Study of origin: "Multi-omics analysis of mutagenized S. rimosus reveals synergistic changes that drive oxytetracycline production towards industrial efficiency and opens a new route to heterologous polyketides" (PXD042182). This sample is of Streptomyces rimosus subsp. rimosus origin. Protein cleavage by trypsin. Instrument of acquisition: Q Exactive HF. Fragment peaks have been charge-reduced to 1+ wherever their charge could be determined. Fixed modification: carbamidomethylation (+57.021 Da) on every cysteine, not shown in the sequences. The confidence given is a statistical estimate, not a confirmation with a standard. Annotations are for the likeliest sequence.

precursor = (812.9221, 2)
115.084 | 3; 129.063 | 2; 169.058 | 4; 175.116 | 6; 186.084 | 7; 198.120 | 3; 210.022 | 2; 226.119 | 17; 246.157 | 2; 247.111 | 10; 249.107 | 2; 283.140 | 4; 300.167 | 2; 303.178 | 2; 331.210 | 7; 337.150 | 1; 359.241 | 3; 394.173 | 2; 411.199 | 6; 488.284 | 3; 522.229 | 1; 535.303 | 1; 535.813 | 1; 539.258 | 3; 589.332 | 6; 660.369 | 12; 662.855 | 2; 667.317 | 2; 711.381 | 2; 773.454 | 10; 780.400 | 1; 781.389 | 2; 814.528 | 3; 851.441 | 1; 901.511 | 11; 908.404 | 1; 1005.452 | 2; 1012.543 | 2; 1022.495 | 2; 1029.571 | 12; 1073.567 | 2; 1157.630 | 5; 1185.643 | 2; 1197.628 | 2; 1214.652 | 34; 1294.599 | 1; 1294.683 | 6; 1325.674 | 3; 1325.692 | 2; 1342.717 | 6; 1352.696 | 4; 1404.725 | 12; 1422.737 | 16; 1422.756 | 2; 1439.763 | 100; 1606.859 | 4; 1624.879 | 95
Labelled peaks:
- y2 +AR, 246.157
- y3 +L, 359.241
- y4 +E, 488.284
- y5 +T, 589.332
- y6 +A, 660.369
- y7 +L, 773.454
- y8 +Q, 901.511
- y9 +Q, 1029.571
- y10 +Q, 1157.630
- y11 +G, 1214.652
- y12 +Q, 1342.717
- y13 +P, 1439.763
- b3 +GQP, 283.140
- b4 +Q, 411.199
- y9-17, 1012.543
- y11-17, 1197.628
- y12-17, 1325.674
- y12-18^2+, 662.855
- y13-17, 1422.737
- y13-18^2+, 711.381
- b4-17, 394.173
- QP internal, 226.119
- PQGQQ internal, 539.258
- PQGQQQ internal, 667.317
Rank 1: GQPQGQQQLATELAR (0.99)
Formula: C67H113N23O24 | Theoretical neutral mass: 1623.8329 Da | Share of listed intensity explained: 58% | Cleavages seen: 12 of 14 | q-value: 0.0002 | Species: Streptomyces rimosus | Measured neutral mass: 1623.830 Da | Order not shown by the fragments: G1-Q2, A14-R15